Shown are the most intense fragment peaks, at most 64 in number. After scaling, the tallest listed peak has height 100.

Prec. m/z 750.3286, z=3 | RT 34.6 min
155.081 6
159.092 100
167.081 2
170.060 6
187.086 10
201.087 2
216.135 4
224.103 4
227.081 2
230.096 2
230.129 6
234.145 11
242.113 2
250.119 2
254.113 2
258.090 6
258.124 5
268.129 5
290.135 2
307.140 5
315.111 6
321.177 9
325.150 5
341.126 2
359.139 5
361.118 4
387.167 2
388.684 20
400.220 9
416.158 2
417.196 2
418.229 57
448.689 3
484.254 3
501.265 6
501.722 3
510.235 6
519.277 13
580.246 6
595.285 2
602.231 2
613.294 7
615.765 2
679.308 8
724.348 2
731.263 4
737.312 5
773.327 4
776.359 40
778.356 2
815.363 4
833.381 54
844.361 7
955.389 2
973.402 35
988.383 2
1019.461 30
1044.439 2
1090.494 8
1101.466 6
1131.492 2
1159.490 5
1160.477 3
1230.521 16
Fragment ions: {"159.092": "immonium W", "418.229": "y4", "833.381": "y8", "776.359": "y7", "973.402": "b10", "1019.461": "y9", "388.684": "y7^2", "1230.521": "b12", "519.277": "y5", "234.145": "y2", "321.177": "y3", "400.220": "y4-H2O", "1090.494": "y10", "679.308": "y6", "844.361": "b9", "613.294": "b7", "580.246": "b11^2", "315.111": "GPC[Carbamidomethyl] internal", "230.129": "WA-CO internal", "258.090": "PC[Carbamidomethyl] internal", "501.265": "y5-H2O", "155.081": "GP internal", "510.235": "y9^2", "1159.490": "b11", "258.124": "WA internal", "359.139": "PC[Carbamidomethyl]T internal", "737.312": "b14^2", "815.363": "y8-H2O", "361.118": "EC[Carbamidomethyl]A internal", "773.327": "b8", "216.135": "y2-H2O", "224.103": "PGS-H2O internal", "501.722": "y9-NH3^2", "484.254": "b6", "201.087": "AE internal", "242.113": "PGS internal", "955.389": "y17^2", "615.765": "b12^2", "417.196": "y8^2", "387.167": "b8^2", "1131.492": "a11", "416.158": "GPC[Carbamidomethyl]T internal", "595.285": "b7-H2O", "341.126": "PC[Carbamidomethyl]T-H2O internal", "230.096": "PC[Carbamidomethyl]-CO internal"}
ID: KGGPGSEC[Carbamidomethyl]AEWAWGPC[Carbamidomethyl]TPSSK
Confidence: near certain
Also possible: none in contention
Mods: carbamidomethylation on C8 and carbamidomethylation on C16 | Elemental formula: C96H141N27O32S2 | Precursor error: -1.7 ppm | Taxon: Homo sapiens | Precursor neutral mass: 2247.964 Da | Order not fixed by the main ion series: K1-P4, G5-S6, S20-K21

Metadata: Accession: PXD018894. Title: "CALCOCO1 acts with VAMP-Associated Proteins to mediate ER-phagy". Species of origin: Homo sapiens. Sample details: strain: Flp-In T-REx HEK293; material: cell lysate; genotype: stable expression of EGFP-CALCOCO1; treatment: bait: EGFP-CALCOCO1; extract: GFP immunoprecipitate. The digest was prepared with trypsin. Peptides were fragmented with HCD and the spectra were recorded on Q Exactive.